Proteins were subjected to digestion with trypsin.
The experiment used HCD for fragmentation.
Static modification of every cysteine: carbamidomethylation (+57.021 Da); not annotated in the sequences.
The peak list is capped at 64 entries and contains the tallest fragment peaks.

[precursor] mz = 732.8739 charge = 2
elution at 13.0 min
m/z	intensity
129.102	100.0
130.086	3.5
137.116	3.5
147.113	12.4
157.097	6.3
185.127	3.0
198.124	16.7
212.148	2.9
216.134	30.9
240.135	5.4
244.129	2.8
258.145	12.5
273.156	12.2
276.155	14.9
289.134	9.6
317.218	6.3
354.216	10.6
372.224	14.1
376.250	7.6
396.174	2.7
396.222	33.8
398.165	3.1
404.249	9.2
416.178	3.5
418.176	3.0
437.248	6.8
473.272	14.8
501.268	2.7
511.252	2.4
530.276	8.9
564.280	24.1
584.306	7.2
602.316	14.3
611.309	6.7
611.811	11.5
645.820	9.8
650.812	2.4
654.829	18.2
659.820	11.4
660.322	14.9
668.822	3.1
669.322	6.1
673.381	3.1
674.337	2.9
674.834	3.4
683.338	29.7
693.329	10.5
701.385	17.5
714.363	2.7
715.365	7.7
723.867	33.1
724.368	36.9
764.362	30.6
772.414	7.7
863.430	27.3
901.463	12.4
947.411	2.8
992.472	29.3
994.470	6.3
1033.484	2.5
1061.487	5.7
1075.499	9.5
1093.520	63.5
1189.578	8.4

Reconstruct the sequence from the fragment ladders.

The precursor's neutral mass is 1463.733 Da, given m/z 732.8739 and charge 2+.

Beginning at water plus a proton (19.018), read the y ions from the C-terminus:
y1 147.113: +128.095 = K
y2 276.155: +129.042 = E
y3 404.249: +128.094 = K
y4 564.280: +160.031 = C(+57.02)
y5 693.329: +129.049 = E
y6 764.362: +71.033 = A
y7 863.430: +99.068 = V
y8 992.472: +129.042 = E
y9 1093.520: +101.048 = T
Whole peptide (MH+) minus the last y ion: 371.22 = a gap of unknown composition

b ions in order from the N-terminus, measured from a proton (1.007):
b ion 157.097: +156.090 = a gap (could be R, or G + V, in either order)
b ion 244.129: +87.032 = S
b ion 372.224: +128.095 = K
b ion 473.272: +101.048 = T
b ion 602.316: +129.044 = E
b ion 701.385: +99.069 = V
b ion 772.414: +71.029 = A
b ion 901.463: +129.049 = E
b ion 1061.487: +160.024 = C(+57.02)
b ion 1189.578: +128.091 = K
Remainder from the last b ion to MH+ minus water: 257.15 = a gap (could be E + K, or R + T, in either order)

So far the sequence reads (156.090 Da)SKTEVAECKEK, with masses in place of the unread parts.

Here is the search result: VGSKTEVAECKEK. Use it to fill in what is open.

156.090 = VG (calculated 156.090)
The whole peptide comes to 1463.729 Da, against 1463.733 measured.

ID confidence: 99%
Peak labels: [(129.102, "a2"), (130.086, "y1-NH3"), (147.113, "y1"), (157.097, "b2"), (216.134, "a3"), (244.129, "b3"), (258.145, "y2-H2O"), (273.156, "internal GSK"), (276.155, "y2"), (289.134, "internal CK"), (354.216, "b4-H2O"), (372.224, "b4"), (404.249, "y3"), (418.176, "internal ECK"), (473.272, "b5"), (564.280, "y4"), (584.306, "b6-H2O"), (602.316, "b6"), (611.309, "y10++"), (645.820, "y11-H2O++"), (650.812, "b12-H2O++"), (654.829, "y11++"), (659.820, "b12++"), (660.322, "b12++ iso1"), (674.337, "y12-H2O++"), (674.834, "y12-H2O++ iso1"), (683.338, "y12++"), (693.329, "y5"), (701.385, "b7"), (723.867, "prec-H2O++"), (724.368, "prec-H2O++ iso1"), (764.362, "y6"), (772.414, "b8"), (863.430, "y7"), (901.463, "b9"), (992.472, "y8"), (1061.487, "b10"), (1075.499, "y9-H2O"), (1093.520, "y9"), (1189.578, "b11")]